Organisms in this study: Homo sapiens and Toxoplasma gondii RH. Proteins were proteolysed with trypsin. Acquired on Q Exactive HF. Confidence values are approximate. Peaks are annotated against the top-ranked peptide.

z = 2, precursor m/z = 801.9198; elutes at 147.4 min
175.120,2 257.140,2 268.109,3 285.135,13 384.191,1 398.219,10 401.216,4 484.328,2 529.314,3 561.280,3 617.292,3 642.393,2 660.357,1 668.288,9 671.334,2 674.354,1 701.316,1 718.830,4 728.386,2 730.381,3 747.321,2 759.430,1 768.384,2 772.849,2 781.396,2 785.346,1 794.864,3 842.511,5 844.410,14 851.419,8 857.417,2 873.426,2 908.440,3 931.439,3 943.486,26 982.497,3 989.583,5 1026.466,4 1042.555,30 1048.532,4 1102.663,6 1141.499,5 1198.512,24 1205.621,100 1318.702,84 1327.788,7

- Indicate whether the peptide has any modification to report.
  None.

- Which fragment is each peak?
  y1 175.120, y3 401.216, y5 617.292, y6 730.381, y8 943.486, y9 1042.555, y10 1205.621, y11 1318.702, y12^2+ 728.386, b2 285.135, b3 398.219, b4 561.280, b5 660.357, y3-NH3 384.191, a2 257.140

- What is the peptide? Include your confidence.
  1. FHIYVVNLSEPER (secure)